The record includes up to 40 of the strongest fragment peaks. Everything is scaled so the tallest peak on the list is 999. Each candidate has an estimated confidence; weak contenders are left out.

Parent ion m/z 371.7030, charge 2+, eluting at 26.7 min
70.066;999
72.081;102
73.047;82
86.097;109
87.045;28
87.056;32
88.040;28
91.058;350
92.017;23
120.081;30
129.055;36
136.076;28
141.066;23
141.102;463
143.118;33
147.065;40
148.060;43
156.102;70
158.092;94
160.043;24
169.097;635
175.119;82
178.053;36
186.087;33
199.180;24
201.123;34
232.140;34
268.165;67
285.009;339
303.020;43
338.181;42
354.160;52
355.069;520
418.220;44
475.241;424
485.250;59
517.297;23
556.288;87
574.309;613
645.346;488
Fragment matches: 175.119 -> y1 +R, 232.140 -> y2 +G, 418.220 -> y3 +W, 475.241 -> y4 +G, 574.309 -> y5 +V, 645.346 -> y6 +A, 169.097 -> b2 +PA, 268.165 -> b3 +V, 158.092 -> y1-NH3, 141.102 -> a2, 70.066 -> imm P, 72.081 -> imm V
Match: PAVGWGR
Confidence: 99%
Molecular formula: C34H51N11O8
Theoretical neutral mass: 741.3922 Da
Precursor mass error: -1.0 ppm
Intensity explained: 64%
Source protein: Lysyl oxidase homolog 3 (LOXL3, P58215)

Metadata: The sample material stems from Homo sapiens. The sample was digested using trypsin. Fragmentation = HCD.